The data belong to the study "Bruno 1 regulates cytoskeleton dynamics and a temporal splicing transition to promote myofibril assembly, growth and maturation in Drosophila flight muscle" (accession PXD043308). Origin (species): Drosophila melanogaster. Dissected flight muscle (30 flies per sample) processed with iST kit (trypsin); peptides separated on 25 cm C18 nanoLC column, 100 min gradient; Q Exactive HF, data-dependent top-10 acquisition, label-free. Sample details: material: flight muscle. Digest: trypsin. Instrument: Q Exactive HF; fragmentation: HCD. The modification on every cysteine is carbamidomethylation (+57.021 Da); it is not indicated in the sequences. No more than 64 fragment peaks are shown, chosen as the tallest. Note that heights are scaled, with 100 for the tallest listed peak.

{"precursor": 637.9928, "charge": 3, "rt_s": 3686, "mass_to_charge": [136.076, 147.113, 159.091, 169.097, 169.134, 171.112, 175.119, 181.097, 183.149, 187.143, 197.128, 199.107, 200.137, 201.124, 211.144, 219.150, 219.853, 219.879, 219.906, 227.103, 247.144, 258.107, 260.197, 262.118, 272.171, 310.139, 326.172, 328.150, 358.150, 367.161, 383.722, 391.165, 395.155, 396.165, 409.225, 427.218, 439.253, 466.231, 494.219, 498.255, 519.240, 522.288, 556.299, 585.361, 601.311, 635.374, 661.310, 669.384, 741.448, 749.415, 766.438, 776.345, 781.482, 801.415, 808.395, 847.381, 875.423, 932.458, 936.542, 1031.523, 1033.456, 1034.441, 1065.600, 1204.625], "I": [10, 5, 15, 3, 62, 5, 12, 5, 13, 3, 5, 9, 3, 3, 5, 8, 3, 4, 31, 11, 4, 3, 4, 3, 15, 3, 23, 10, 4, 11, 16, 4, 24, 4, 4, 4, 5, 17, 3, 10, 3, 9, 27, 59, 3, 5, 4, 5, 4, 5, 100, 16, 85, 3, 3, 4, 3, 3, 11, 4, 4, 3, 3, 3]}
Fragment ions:
y1	175.119
y2	272.171
y3	409.225
y4	556.299
y5	669.384
y6	766.438
y6²⁺	383.722
y8	936.542
b2	199.107
b3	328.150
b4	427.218
b5	498.255
b6	661.310
b7	776.345
b8	847.381
b10	1033.456
y6-NH3	749.415
b2-H2O	181.097
b3-H2O	310.139
a2	171.112
internal-AEG	258.107
imm. Y	136.076
Potential peptides:
#1 PTEVAYDAEGLPIFHPR (confidence 0.99)
Modified residues: none | Calculated monoisotopic mass: 1910.9527 Da | Precursor mass error: +2.0 ppm | Matched intensity: 37% | Bonds covered: 15 of 16 | Protein: Mf5 protein (Mf, Q9VFC7) | Residues: 273-289 | Species: Drosophila melanogaster | Residues the ladder does not order: P1-T2